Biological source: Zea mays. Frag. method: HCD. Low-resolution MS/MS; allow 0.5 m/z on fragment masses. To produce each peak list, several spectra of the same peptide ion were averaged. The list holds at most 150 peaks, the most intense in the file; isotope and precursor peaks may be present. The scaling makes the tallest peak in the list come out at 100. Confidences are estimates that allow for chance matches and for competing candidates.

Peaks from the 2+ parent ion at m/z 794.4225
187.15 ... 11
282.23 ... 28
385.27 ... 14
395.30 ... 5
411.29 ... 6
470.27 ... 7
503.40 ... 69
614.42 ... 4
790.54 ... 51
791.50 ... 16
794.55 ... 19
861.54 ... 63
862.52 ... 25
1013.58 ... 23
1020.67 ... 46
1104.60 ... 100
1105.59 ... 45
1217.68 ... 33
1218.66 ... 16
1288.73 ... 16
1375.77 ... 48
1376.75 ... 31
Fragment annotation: 503.40 = y4+ | 790.54 = y7+ | 861.54 = y8+ | 1104.60 = y10+ | 1217.68 = y11+ | 1288.73 = y12+ | 1375.77 = y13+ | 282.23 = b3-H2O+ | 791.50 = y7+ 13C | 862.52 = y8+ 13C | 1105.59 = y10+ 13C | 1218.66 = y11+ 13C | 1376.75 = y13+ 13C
Best match: IVSAINEAATDWGLK
Probability correct: 0.99
Elemental formula: C71H114N18O23; Monoisotopic mass: 1586.8304 Da; Share of listed intensity explained: 80%; Residues the ladder does not order: I1-V2, N6-E7, A9-D11, W12-K15